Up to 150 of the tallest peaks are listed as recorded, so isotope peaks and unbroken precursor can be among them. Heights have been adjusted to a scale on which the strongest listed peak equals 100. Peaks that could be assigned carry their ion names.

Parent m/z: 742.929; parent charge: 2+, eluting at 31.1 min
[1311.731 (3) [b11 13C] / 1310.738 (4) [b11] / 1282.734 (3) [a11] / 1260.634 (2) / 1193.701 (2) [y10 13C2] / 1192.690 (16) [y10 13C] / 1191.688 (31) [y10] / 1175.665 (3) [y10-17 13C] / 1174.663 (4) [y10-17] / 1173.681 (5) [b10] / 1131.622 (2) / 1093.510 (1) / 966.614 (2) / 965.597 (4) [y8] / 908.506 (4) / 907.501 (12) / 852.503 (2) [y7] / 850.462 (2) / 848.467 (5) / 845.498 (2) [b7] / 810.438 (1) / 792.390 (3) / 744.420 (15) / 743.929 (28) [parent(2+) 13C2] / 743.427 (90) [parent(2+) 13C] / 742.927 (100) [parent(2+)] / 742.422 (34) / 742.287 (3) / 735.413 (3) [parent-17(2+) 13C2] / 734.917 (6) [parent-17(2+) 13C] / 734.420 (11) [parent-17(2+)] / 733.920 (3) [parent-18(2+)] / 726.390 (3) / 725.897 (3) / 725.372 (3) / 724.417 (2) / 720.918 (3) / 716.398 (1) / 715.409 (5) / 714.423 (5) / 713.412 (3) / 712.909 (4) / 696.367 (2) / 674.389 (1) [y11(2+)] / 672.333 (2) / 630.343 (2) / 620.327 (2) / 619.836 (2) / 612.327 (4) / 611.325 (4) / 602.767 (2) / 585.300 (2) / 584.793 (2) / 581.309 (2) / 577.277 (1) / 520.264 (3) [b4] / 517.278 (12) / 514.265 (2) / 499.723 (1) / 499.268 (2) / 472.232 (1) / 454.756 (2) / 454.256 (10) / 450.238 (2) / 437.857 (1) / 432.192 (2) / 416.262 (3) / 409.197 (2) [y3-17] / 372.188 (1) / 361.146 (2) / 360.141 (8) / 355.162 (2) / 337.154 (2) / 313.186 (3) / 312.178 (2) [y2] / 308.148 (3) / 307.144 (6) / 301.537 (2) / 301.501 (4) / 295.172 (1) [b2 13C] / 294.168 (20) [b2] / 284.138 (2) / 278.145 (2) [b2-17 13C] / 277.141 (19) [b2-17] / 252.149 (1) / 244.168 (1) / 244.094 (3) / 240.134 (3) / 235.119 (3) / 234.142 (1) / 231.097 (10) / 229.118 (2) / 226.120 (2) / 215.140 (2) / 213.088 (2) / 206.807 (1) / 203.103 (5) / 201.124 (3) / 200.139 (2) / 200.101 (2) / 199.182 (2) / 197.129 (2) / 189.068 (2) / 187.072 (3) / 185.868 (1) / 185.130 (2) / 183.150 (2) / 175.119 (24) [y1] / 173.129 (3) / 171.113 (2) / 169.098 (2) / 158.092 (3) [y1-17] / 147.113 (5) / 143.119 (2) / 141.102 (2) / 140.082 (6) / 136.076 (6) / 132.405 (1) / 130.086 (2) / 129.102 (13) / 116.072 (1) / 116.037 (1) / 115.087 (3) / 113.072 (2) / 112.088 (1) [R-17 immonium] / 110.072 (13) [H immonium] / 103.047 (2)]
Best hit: HRPELVITLNHR
Certainty: high
Other candidates: none close
Molecular formula: C65H109N23O17
Explained intensity: 56%
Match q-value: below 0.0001
Protein: PIG-L family deacetylase (OGH68_34445, A0ABY6IGB4)
Position in protein: 114-125
Organism: Streptomyces peucetius
Residues the ladder does not order: P3-E4, V6-I7, T8-N10

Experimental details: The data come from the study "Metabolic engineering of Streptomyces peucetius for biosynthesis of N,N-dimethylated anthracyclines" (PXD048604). Derived from Streptomyces peucetius subsp. caesius. The protease used was trypsin. MS2 spectra: HCD, acquired on Q Exactive HF.